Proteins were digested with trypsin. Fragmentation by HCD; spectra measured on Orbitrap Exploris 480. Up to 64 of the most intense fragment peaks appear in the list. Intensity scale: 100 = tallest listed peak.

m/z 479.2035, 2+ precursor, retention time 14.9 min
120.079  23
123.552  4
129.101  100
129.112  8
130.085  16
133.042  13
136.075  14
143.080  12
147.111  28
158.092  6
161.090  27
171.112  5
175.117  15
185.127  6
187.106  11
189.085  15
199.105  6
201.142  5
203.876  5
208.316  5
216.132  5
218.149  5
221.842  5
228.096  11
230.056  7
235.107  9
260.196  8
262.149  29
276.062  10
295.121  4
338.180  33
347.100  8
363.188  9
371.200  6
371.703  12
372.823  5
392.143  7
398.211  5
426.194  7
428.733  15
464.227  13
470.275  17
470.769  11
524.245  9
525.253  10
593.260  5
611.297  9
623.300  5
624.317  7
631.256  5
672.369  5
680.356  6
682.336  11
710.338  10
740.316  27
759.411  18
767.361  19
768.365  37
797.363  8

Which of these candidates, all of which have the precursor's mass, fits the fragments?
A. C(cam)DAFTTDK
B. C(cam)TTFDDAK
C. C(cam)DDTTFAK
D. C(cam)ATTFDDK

Best fit: A
Per candidate, the matched b and y ions number 8 for A, 3 for B, 5 for C and 3 for D.

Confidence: almost certain
Peak identities: y1+ +K (147.111); y3+ +TD (363.188); y4+ +T (464.227); y5+ +F (611.297); y6+ +A (682.336); y7+ +D (797.363); b2+ +C(cam)D (276.062); b3+ +A (347.100); y1-H2O+ (129.101); y1-NH3+ (130.085); a1+ (133.042); imm(F) (120.079)